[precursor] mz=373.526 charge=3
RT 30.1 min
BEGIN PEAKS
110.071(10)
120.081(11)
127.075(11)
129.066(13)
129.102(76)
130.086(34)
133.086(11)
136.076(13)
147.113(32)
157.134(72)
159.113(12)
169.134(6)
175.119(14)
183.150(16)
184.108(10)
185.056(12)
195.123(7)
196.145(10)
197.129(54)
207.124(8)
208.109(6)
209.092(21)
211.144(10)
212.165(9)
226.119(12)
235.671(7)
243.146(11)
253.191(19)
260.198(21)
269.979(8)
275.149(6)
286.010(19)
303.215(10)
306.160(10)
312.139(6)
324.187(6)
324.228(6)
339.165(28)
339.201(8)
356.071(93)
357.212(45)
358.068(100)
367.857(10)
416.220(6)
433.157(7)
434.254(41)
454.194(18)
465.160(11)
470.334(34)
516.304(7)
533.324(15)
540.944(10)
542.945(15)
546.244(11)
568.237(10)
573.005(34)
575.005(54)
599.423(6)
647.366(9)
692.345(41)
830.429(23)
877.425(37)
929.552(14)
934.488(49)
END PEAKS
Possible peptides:
- QIDDNVMRK 99%
Formula: C45H79N15O16S
Theoretical neutral mass: 1117.5550 Da
Matched intensity: 23%
Backbone bonds with an ion: 6 of 8
Protein: Monoacylglycerol lipase ABHD2 (ABHD2, P08910)
Location: 302-310
Taxon: Homo sapiens
Neutral mass: 1117.556 Da
Residues the ladder does not order: Q1-I2
Labelled peaks: 129.10 -> y1-H2O; 130.09 -> y1-NH3; 147.11 -> y1; 303.22 -> y2; 324.19 -> y5++; 339.17 -> b3-H2O; 434.25 -> y3; 454.19 -> b4-H2O; 533.32 -> y4; 568.24 -> b5-H2O; 647.37 -> y5; 877.43 -> y7

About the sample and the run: Organism: Homo sapiens. Sample details: material: primary tumor tissue (colon); clinical group: colorectal adenocarcinoma; extract: HLA class I peptides (W6/32 immunoprecipitation). Measurement was carried out with no protease digestion. Data acquired on Orbitrap Ascend.